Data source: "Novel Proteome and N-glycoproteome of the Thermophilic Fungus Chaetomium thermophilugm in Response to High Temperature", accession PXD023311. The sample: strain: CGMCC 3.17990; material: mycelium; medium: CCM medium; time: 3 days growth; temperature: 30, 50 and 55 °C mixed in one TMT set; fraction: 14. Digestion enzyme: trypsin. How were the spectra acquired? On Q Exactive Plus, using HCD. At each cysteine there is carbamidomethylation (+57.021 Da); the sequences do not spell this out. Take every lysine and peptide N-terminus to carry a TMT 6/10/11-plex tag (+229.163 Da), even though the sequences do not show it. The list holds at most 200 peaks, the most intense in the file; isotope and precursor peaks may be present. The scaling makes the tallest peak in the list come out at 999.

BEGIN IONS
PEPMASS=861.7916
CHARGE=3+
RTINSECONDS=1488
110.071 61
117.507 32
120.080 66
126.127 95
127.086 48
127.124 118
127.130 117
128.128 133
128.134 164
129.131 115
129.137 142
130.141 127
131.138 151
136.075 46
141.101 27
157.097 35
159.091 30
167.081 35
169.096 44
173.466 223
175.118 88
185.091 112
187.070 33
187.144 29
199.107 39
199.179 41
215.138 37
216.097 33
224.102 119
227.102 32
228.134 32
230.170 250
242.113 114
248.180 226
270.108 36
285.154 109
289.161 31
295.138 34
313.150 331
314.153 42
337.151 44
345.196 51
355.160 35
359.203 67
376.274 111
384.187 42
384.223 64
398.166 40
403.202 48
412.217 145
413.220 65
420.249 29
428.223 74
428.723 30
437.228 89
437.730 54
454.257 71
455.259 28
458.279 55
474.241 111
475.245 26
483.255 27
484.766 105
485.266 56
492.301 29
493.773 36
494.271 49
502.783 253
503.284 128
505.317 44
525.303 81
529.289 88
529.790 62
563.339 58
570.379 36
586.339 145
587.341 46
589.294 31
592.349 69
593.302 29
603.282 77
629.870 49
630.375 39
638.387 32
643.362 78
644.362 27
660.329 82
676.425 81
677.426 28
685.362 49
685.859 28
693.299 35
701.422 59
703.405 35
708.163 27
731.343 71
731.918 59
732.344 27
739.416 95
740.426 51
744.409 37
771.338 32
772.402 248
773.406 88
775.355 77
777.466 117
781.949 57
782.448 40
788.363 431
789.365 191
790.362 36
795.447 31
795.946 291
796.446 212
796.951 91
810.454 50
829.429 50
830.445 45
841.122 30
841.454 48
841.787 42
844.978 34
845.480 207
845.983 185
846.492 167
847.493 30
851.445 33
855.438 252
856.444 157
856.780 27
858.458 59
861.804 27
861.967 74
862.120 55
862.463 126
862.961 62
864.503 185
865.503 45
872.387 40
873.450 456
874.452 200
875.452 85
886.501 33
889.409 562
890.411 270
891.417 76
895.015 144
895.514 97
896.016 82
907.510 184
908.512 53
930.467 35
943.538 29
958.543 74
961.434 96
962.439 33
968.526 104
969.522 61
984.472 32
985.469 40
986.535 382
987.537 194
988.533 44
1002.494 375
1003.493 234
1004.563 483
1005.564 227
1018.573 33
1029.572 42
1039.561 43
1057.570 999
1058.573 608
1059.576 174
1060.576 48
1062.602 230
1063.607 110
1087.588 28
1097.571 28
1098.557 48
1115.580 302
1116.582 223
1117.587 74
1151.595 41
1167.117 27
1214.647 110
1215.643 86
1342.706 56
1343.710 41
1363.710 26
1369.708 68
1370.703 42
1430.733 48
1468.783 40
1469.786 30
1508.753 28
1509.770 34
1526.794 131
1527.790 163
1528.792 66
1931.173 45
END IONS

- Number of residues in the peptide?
  Number of residues: 23.

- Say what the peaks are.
  * 126.127 = tag reporter
* 127.124 = tag reporter
* 127.130 = tag reporter
* 128.128 = tag reporter
* 128.134 = tag reporter
* 129.131 = tag reporter
* 129.137 = tag reporter
* 130.141 = tag reporter
* 131.138 = tag reporter
* 141.101 = int AP-CO
* 157.097 = int PS-CO
* 167.081 = int PS-H2O
* 169.096 = int AP
* 175.118 = y1
* 185.091 = int PS
* 187.070 = int GE
* 187.144 = int TL-CO
* 215.138 = int TL
* 216.097 = int SGA
* 224.102 = int PSG-H2O
* 228.134 = int GAV
* 230.170 = tag ion
* 242.113 = int PSG
* 289.161 = y2
* 313.150 = int APSG
* 314.153 = int APSG 13C
* 345.196 = b1
* 403.202 = y3
* 412.217 = int PSGAV
* 413.220 = int PSGAV 13C
* 458.279 = b2
* 474.241 = y4
* 475.245 = y4 13C
* 525.303 = int PSGAVL
* 586.339 = b3
* 587.341 = b3 13C
* 603.282 = y5
* 643.362 = b4
* 644.362 = b4 13C
* 731.343 = y6
* 732.344 = y6 13C
* 744.409 = a5
* 771.338 = y7-NH3
* 772.402 = b5
* 773.406 = b5 13C
* 788.363 = y7
* 789.365 = y7 13C
* 790.362 = y7 13C2
* 855.438 = b6-H2O
* 856.444 = b6-H2O 13C
* 872.387 = y8-NH3
* 873.450 = b6
* 874.452 = b6 13C
* 875.452 = b6 13C2
* 889.409 = y8
* 890.411 = y8 13C
* 891.417 = y8 13C2
* 958.543 = a7
* 968.526 = b7-H2O
* 969.522 = b7-H2O 13C
* 985.469 = y9-NH3
* 986.535 = b7
* 987.537 = b7 13C
* 988.533 = b7 13C2
* 1002.494 = y9
* 1003.493 = y9 13C
* 1029.572 = a8
* 1039.561 = b8-H2O
* 1057.570 = b8
* 1058.573 = b8 13C
* 1059.576 = b8 13C2
* 1060.576 = b8 13C3
* 1097.571 = y10-H2O
* 1098.557 = y10-NH3
* 1115.580 = y10
* 1116.582 = y10 13C
* 1117.587 = y10 13C2
* 1214.647 = y11
* 1215.643 = y11 13C
* 1342.706 = y13
* 1343.710 = y13 13C
* 1369.708 = b12
* 1370.703 = b12 13C
* 1468.783 = b13
* 1469.786 = b13 13C
* 1509.770 = y15-NH3
* 1526.794 = y15
* 1527.790 = y15 13C
* 1528.792 = y15 13C2

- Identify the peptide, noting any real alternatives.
  DIQGETLAPSGAVLLTGQEANNR
Probability correct: 99%